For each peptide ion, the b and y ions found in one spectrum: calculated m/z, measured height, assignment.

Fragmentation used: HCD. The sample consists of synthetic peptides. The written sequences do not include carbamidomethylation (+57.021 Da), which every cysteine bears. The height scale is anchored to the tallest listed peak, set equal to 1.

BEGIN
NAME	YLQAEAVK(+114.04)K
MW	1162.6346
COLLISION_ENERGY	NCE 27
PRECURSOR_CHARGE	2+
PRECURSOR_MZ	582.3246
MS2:
1017.536:0.050 = b8+
1000.579:0.060 = y8+
887.495:0.960 = y7+
775.398:0.040 = b7+
759.436:1.000 = y6+
688.399:0.430 = y5+
676.330:0.060 = b6+
605.293:0.060 = b5+
559.356:0.310 = y4+
500.793:0.200 = y8++
488.319:0.160 = y3+
476.250:0.100 = b4+
444.251:0.370 = y7++
405.213:0.340 = b3+
389.251:0.230 = y2+
277.155:0.480 = b2+
147.113:0.100 = y1+
END

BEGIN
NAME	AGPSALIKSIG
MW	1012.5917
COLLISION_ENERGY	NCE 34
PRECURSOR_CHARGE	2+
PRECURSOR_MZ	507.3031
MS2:
942.562:0.050 = y10+
825.483:0.320 = b9+
788.488:0.320 = y8+
701.456:0.280 = y7+
630.419:0.310 = y6+
610.356:0.120 = b7+
517.334:0.360 = y5+
497.272:0.130 = b6+
443.274:1.000 = y9++
413.245:0.050 = b9++
404.250:0.480 = y4+
384.188:0.140 = b5+
313.151:0.100 = b4+
226.119:0.080 = b3+
189.123:0.190 = y2+
129.066:0.090 = b2+
END

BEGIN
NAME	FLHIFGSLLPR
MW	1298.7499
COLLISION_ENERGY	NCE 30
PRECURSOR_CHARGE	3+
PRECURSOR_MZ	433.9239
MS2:
915.509:0.050 = b8+
902.546:0.050 = y8+
802.425:0.220 = b7+
789.462:0.060 = y7+
715.393:0.100 = b6+
658.371:0.060 = b5+
642.393:0.160 = y6+
585.372:0.100 = y5+
520.306:0.020 = y9++
511.303:0.150 = b4+
498.340:0.260 = y4+
398.219:0.400 = b3+
385.256:0.610 = y3+
272.172:1.000 = y2+
261.160:0.010 = b2+
193.132:0.050 = y3++
175.119:0.280 = y1+
136.589:0.050 = y2++
END

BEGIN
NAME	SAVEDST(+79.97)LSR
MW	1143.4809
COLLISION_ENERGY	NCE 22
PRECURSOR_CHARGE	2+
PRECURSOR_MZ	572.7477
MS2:
986.419:0.360 = y8+
887.351:1.000 = y7+
758.308:0.580 = y6+
643.281:0.160 = y5+
556.249:0.110 = y4+
529.232:0.060 = y9++
502.214:0.090 = b5+
493.713:1.000 = y8++
444.179:0.050 = y7++
387.187:0.160 = b4+
375.235:0.040 = y3+
262.151:0.160 = y2+
258.145:0.440 = b3+
175.119:0.100 = y1+
159.076:0.290 = b2+
END

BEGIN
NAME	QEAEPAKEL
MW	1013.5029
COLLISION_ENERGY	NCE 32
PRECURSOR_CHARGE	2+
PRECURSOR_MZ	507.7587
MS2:
886.452:0.040 = y8+
883.416:0.020 = b8+
757.409:0.130 = y7+
686.372:0.050 = y6+
557.329:1.000 = y5+
460.277:0.100 = y4+
458.188:0.050 = b4+
442.211:0.070 = b8++
389.239:0.330 = y3+
329.146:0.080 = b3+
279.168:0.140 = y5++
261.145:0.040 = y2+
258.108:0.150 = b2+
132.102:0.090 = y1+
END

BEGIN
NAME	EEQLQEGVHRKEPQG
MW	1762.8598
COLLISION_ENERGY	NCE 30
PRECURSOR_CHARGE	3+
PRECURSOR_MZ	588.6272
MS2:
1136.581:0.030 = y10+
1007.538:0.040 = y9+
851.448:0.040 = y7+
817.916:0.060 = y14++
753.395:0.490 = y13++
732.365:0.010 = b12++
714.389:0.050 = y6+
689.365:1.000 = y12++
632.823:0.940 = y11++
568.794:0.620 = y10++
558.288:0.020 = y5+
504.273:0.340 = y9++
475.762:0.050 = y8++
430.193:0.020 = y4+
426.228:0.080 = y7++
387.151:0.100 = b3+
301.151:0.320 = y3+
259.092:0.110 = b2+
204.098:0.030 = y2+
END

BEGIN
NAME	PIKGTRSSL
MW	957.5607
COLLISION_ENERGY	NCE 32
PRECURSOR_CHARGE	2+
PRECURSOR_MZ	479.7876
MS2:
861.515:0.210 = y8+
748.431:1.000 = y7+
620.336:0.540 = y6+
563.315:0.030 = y5+
462.267:0.010 = y4+
431.261:0.080 = y8++
414.240:0.010 = b8++
374.719:0.190 = y7++
211.144:0.120 = b2+
132.102:0.010 = y1+
END

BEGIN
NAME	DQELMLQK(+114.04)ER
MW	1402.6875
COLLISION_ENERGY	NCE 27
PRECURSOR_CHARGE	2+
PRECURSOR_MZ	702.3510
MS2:
1229.583:0.020 = b9+
1160.609:0.470 = y8+
1100.541:0.030 = b8+
1031.567:0.560 = y7+
918.483:1.000 = y6+
858.403:0.020 = b7+
787.442:0.790 = y5+
730.344:0.130 = b6+
674.358:0.530 = y4+
644.838:0.030 = y9++
617.260:0.160 = b5+
580.808:0.060 = y8++
546.299:0.280 = y3+
516.287:0.030 = y7++
486.219:0.380 = b4+
459.745:0.020 = y6++
373.135:0.700 = b3+
304.162:0.120 = y2+
244.093:0.490 = b2+
175.119:0.080 = y1+
END

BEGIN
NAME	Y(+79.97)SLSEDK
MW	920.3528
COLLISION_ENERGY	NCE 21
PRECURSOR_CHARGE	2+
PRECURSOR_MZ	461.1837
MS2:
775.255:0.030 = b6+
678.330:0.320 = y6+
660.228:0.010 = b5+
591.298:0.720 = y5+
531.185:0.060 = b4+
478.214:1.000 = y4+
444.153:0.060 = b3+
391.182:0.150 = y3+
331.069:0.360 = b2+
296.153:0.020 = y5++
262.140:0.220 = y2+
147.113:0.080 = y1+
END

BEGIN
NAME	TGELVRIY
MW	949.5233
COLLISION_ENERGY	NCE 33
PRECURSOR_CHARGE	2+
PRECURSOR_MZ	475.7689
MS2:
849.483:0.670 = y7+
792.461:0.600 = y6+
769.457:0.050 = b7+
663.419:1.000 = y5+
656.373:0.130 = b6+
550.335:0.770 = y4+
451.266:0.390 = y3+
401.203:0.070 = b4+
332.213:0.020 = y5++
328.690:0.060 = b6++
295.165:0.040 = y2+
288.119:0.410 = b3+
182.081:0.240 = y1+
159.076:0.580 = b2+
END

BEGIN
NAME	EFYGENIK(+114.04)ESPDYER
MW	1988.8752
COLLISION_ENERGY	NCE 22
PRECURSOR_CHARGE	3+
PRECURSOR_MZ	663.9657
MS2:
1137.517:0.090 = y8+
930.924:0.060 = y14++
895.379:0.540 = y7+
857.389:1.000 = y13++
853.373:0.060 = b7+
775.858:0.870 = y12++
766.337:0.470 = y6+
747.347:0.110 = y11++
682.826:0.230 = y10++
679.305:0.970 = y5+
625.804:0.150 = y9++
582.252:0.060 = y4+
569.262:0.500 = y8++
467.225:0.090 = y3+
448.193:0.020 = y7++
440.182:0.030 = b3+
383.672:0.160 = y6++
340.156:0.430 = y5++
277.118:0.210 = b2+
175.119:0.030 = y1+
END

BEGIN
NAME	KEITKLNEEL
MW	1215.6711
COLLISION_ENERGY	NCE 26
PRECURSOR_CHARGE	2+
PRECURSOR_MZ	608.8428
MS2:
1088.583:0.579 = y9+
1085.584:0.105 = b9+
959.541:0.631 = y8+
956.541:0.158 = b8+
846.457:0.368 = y7+
827.499:0.053 = b7+
745.409:0.105 = y6+
713.456:0.105 = b6+
543.295:1.000 = b9++
504.230:0.105 = y4+
478.774:0.158 = b8++
472.277:0.158 = b4+
371.229:0.263 = b3+
261.145:0.105 = y2+
258.145:0.105 = b2+
132.102:0.053 = y1+
END

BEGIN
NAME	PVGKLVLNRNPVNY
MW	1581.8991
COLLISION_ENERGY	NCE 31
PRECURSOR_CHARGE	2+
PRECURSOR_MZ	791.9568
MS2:
1485.854:0.040 = y13+
1386.785:0.390 = y12+
1329.764:0.060 = y11+
1287.790:0.120 = b12+
1201.669:1.000 = y10+
1091.668:0.420 = b10+
1088.585:0.980 = y9+
989.516:0.870 = y8+
977.625:0.090 = b9+
876.432:0.530 = y7+
821.524:0.050 = b8+
762.389:0.170 = y6+
743.430:0.080 = y13++
707.481:0.180 = b7+
701.420:0.640 = b13++
693.896:0.330 = y12++
665.385:0.070 = y11++
644.398:0.850 = b12++
606.288:0.070 = y5+
594.864:0.510 = b11++
594.397:0.500 = b6+
546.338:0.600 = b10++
495.329:0.660 = b5+
492.245:0.330 = y4+
489.316:0.040 = b9++
382.245:0.740 = b4+
296.124:0.380 = y2+
254.150:0.350 = b3+
197.128:0.680 = b2+
182.081:0.310 = y1+
END

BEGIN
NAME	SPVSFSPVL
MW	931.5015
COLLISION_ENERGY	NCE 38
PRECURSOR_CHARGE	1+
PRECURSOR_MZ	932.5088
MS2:
605.293:0.040 = b6+
518.261:0.120 = b5+
415.255:0.110 = y4+
371.193:0.400 = b4+
328.223:0.370 = y3+
284.160:1.000 = b3+
231.170:0.150 = y2+
185.092:0.830 = b2+
END